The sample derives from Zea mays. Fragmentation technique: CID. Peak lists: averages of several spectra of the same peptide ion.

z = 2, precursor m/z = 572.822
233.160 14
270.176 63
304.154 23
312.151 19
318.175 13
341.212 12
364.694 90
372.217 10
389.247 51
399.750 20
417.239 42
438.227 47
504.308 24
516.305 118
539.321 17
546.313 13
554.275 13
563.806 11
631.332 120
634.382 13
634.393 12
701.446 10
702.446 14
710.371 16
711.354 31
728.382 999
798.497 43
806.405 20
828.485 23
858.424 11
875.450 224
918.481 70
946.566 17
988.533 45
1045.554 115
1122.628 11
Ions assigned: 270.176 [b3]; 304.154 [y2]; 312.151 [int(PDV)]; 318.175 [int(GLF)]; 364.694 [y6 2+]; 389.247 [a4]; 417.239 [b4]; 438.227 [y7 2+]; 516.305 [y4]; 554.275 [int(PDVIE)]; 563.806 [p-H2O 2+]; 631.332 [y5]; 710.371 [b7-H2O]; 711.354 [y6-NH3]; 728.382 [b7]; 858.424 [y7-NH3]; 875.450 [y7]; 988.533 [y8]; 1045.554 [y9]
Possible peptides:
1. VGLFPDVIER (firm)
PTMs: none
Calculated mass: 1143.6288 Da
Explained intensity: 86%
Bonds covered: 8 of 9
Order not shown by the fragments: E9-R10